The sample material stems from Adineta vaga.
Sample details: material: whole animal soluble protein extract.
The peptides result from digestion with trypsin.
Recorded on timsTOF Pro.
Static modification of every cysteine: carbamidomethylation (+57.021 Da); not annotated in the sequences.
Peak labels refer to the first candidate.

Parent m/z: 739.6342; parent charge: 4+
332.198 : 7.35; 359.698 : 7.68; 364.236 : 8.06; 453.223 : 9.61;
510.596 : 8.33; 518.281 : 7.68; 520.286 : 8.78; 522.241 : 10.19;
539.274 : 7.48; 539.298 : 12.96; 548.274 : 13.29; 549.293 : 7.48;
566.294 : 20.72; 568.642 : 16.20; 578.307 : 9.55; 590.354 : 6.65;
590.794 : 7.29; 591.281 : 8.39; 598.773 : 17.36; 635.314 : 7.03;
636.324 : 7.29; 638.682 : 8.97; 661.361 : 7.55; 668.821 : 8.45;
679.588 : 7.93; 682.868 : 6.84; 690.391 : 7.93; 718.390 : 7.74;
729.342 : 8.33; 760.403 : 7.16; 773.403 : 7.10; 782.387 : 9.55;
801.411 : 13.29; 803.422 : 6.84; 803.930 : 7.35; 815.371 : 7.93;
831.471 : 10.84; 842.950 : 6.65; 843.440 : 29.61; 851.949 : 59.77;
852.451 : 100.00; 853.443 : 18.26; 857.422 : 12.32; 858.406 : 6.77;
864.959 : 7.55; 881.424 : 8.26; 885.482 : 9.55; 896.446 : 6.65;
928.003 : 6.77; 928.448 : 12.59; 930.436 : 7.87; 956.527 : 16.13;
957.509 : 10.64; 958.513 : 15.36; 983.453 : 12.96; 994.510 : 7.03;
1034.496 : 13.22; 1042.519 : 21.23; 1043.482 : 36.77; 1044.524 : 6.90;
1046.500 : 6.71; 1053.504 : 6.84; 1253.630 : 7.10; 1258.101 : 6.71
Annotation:
539.30 → y5
1042.52 → y10
578.31 → y11++ +I
803.42 → y15++
851.95 → y16++ +P
566.29 → b5
857.42 → b8 +SFG
928.45 → b9 +A
1043.48 → b10 +D
522.24 → b10++
1253.63 → b12 +PL
957.51 → b18++
842.95 → y16-H2O++
843.44 → y16-NH3++
548.27 → b5-H2O
635.31 → b6-H2O
782.39 → b7-H2O
803.93 → y15++ M+1
852.45 → y16++ M+1
Call: DLSHLSFGADPLPEIAHIGLGFEAPSHK (90%)
Molecular formula: C135H203N35O40
Precursor mass error: +5.1 ppm
Intensity explained: 49%
Cleavages seen: 9 of 27
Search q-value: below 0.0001